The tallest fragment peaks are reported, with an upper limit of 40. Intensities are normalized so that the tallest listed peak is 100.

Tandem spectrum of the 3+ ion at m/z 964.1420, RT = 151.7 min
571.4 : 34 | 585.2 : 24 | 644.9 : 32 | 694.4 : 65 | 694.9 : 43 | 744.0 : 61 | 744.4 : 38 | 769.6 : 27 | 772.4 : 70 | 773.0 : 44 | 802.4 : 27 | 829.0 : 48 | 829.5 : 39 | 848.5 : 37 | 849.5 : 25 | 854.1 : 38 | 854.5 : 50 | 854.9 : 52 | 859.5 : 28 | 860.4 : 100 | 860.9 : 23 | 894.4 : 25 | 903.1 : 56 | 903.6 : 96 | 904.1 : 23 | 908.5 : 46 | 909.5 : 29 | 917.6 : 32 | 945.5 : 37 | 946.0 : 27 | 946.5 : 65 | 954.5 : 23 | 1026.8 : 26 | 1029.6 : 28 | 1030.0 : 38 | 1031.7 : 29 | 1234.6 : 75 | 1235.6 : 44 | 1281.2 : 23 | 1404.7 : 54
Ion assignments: b9^2 (644.9), b11^2 (744.0), b12^2 (772.4), b13^2 (829.0), b21^3 (860.4), b5 (908.5), b5 13C (909.5), b15^2 (946.0), y10 (1234.6), y10 13C (1235.6), y12 (1404.7)
Rank 1: [iTRAQ8plex]-VEMEDAHTAVVGIPHGLEDWSFF (confidence 0.90)
Elemental formula: C125[13C]7H192N31[15N]O39S; Calculated monoisotopic mass: 2889.3950 Da; Mass error: +3.2 ppm; Share of listed intensity explained: 35%; Bond coverage: 7 of 22; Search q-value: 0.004; From protein: Protein phosphatase 1B (Ppm1b, P35815); Protein positions: 34-56; Organism: Rattus norvegicus; Neutral mass: 2889.404 Da

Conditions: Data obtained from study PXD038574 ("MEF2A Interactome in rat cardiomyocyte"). Source organism: Rattus norvegicus. Recorded for this sample: strain: Sprague Dawley; material: primary neonatal cardiomyocytes; treatment: anti-Flag immunoprecipitation; medium: DMEM/F12 with 10% fetal bovine serum; mixed conditions: 3 Flag-MEF2A transfected and 3 non-transfected control IPs. Proteins were cut into peptides with trypsin. Note that the data were acquired on Orbitrap Fusion with CID fragmentation. Fragment m/z values are accurate only to about 0.5.